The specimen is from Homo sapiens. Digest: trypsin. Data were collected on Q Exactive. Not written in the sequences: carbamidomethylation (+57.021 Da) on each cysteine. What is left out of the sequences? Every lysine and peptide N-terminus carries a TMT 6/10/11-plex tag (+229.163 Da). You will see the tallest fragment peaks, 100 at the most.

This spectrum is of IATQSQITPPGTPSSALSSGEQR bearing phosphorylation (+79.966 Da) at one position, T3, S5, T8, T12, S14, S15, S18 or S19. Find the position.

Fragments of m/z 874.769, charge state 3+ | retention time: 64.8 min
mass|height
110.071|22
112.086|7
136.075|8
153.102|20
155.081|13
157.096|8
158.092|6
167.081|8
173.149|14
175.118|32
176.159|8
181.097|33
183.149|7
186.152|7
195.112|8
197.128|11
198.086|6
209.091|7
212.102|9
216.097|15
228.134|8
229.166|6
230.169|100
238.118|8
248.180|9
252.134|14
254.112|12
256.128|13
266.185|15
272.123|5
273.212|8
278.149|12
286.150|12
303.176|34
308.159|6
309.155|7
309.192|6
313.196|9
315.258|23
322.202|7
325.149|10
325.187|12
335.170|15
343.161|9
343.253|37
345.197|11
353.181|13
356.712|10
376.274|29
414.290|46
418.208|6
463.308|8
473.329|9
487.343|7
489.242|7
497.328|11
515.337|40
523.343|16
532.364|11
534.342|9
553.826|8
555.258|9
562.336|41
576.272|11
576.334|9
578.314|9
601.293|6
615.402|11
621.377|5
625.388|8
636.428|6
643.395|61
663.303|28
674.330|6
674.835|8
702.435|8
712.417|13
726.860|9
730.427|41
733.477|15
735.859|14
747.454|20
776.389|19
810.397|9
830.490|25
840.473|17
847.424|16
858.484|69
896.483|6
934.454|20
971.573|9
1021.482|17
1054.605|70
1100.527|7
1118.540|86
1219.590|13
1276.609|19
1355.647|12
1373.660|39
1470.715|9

T8 fits b5+ at 730.427, b6+ at 858.484 and b7+ at 971.573; the alternative, S5, fails to. The ions y15++ at 735.859, y13+ at 1276.609 and y14+ at 1373.660 fit T8 and not T12. There is a fit between b4+ at 643.395, b5+ at 730.427 and b6+ at 858.484 and T8, and none between b4+ at 643.395, b5+ at 730.427 and b6+ at 858.484 and T3. The modified residue is T8: IATQSQIT[Phospho]PPGTPSSALSSGEQR.

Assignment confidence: almost certain
Marked peaks:
112.086 R-NH3 immonium
155.081 internal PG
158.092 y1-NH3+
175.118 y1+
195.112 internal PP
198.086 internal QS-H2O
216.097 internal QS
230.169 cleaved tag
238.118 internal PGT-H2O
252.134 internal PPG
254.112 internal PSS-H2O
256.128 internal PGT
272.123 internal PSS
286.150 y2-NH3+
303.176 y2+
315.258 a1+
343.161 internal GTPS
343.253 b1+
353.181 internal PPGT
414.290 b2+
487.343 a3+
489.242 y4+
497.328 b3-H2O+
515.337 b3+
576.272 y5+
601.293 y12-H2O++
615.402 a4+
625.388 b4-H2O+
643.395 b4+
663.303 y6+
702.435 a5+
712.417 b5-H2O+
726.860 y15-H2O++
730.427 b5+
735.859 y15++
776.389 y7+
830.490 a6+
840.473 b6-H2O+
847.424 y8+
858.484 b6+
934.454 y9+
971.573 b7+
1021.482 y10+
1054.605 b8-H3PO4+
1100.527 y11-H2O+
1118.540 y11+
1219.590 y12+
1276.609 y13+
1355.647 y14-H2O+
1373.660 y14+
1470.715 y15+